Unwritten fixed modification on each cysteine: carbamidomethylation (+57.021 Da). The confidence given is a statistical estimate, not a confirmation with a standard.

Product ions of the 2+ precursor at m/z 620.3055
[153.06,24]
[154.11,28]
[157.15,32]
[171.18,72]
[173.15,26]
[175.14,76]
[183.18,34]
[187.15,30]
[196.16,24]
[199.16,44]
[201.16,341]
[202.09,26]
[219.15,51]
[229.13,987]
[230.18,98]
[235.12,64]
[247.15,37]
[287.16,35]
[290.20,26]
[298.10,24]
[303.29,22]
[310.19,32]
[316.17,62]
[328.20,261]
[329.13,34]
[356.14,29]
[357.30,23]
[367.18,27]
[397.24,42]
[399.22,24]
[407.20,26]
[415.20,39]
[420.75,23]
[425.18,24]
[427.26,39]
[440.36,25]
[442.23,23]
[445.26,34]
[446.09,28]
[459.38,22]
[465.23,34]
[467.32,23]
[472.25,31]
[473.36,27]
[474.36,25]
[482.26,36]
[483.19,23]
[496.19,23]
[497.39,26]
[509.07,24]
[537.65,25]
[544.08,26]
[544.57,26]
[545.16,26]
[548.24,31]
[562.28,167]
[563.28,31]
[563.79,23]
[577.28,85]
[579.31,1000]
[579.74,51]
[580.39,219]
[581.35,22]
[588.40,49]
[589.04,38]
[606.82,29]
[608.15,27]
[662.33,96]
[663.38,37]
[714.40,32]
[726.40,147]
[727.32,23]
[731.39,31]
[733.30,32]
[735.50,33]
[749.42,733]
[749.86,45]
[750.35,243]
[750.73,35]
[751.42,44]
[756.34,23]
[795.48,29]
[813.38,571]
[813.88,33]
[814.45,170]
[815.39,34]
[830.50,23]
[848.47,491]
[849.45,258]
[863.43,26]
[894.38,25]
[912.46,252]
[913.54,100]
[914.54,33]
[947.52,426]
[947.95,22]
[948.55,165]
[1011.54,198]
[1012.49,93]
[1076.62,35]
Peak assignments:
y1 +R: 175.14
y3 +SY: 425.18
y4 +G: 482.26
y5 +P: 579.31
y6 +M[Oxidation]: 726.40
y7 +S: 813.38
y8 +V: 912.46
y9 +V: 1011.54
b2 +VE: 229.13
b3 +V: 328.20
b4 +V: 427.26
y1-H2O: 157.15
y4-NH3: 465.23
y5-NH3: 562.28
b3-H2O: 310.19
a2: 201.16
y5-NH3 13C: 563.28
y6 13C: 727.32
y8 13C: 913.54
y9 13C: 1012.49
Best candidate: VEVVSM[Oxidation]PGSYR
Confidence: firm, 99%
Monoisotopic mass: 1238.5965 Da
Intensity explained: 46%
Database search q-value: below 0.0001
Protein: Delta-aminolevulinic acid dehydratase (Tery_4608, Q10VZ2)
Position in protein: 52-62

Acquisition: Sampled organism(s): Trichodesmium erythraeum IMS101. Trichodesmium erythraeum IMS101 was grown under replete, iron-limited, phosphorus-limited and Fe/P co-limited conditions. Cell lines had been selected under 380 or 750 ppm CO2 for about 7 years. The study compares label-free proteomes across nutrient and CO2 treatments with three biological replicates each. Proteins extracted, embedded in polyacrylamide tube gel, reduced, alkylated, trypsin digested, peptides extracted; label-free LC-MS/MS on Orbitrap Fusion. Sample details: strain: IMS101. Enzyme: trypsin. MS used: Orbitrap Fusion. Expect fragment mass errors of up to 0.5 m/z.